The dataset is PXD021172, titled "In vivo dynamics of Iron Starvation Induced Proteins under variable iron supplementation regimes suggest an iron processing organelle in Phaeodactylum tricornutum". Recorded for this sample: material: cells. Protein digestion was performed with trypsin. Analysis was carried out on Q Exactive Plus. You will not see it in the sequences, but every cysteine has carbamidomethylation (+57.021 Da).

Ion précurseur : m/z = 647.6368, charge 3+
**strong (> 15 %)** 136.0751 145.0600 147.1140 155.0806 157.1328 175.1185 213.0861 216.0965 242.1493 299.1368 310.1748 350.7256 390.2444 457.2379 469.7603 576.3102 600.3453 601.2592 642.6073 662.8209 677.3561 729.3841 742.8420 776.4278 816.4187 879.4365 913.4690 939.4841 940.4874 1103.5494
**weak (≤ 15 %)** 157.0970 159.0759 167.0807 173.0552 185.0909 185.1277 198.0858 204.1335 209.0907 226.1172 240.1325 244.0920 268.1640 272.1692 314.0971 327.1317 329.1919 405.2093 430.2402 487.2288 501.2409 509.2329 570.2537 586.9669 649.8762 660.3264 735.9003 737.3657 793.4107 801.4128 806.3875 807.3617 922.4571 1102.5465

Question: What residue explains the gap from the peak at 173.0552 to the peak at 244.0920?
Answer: Delta = 71.0368; match: alanine (A) (residue mass 71.0371).

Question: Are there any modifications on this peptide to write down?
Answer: None to report.

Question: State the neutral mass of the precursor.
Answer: Computed: 1939.889 Da. Method: (m/z − 1.00728) × 3.

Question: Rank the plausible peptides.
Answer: GDADKNPDSQPSEGLTGPR (very high)

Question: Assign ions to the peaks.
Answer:
913.4690	y(9)
175.1185	y(1)
600.3453	y(6)
816.4187	y(8)
457.2379	y(9) 2+
729.3841	y(7)
145.0600	a(2)
216.0965	a(3)
601.2592	b(6)
327.1317	internal-NPD
430.2402	y(4)
173.0552	b(2)
329.1919	y(3)
244.0920	b(3)
272.1692	y(2)

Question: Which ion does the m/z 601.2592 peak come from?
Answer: The peak at m/z 601.2592 is the ion b(6), which here means the first 6 residues (GDADKN), charge 1+.

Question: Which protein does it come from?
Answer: Uncharacterized protein (PHATRDRAFT_44332, B7FTR2), residues 478 to 496.

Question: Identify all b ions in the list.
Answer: b2, b3 and b6.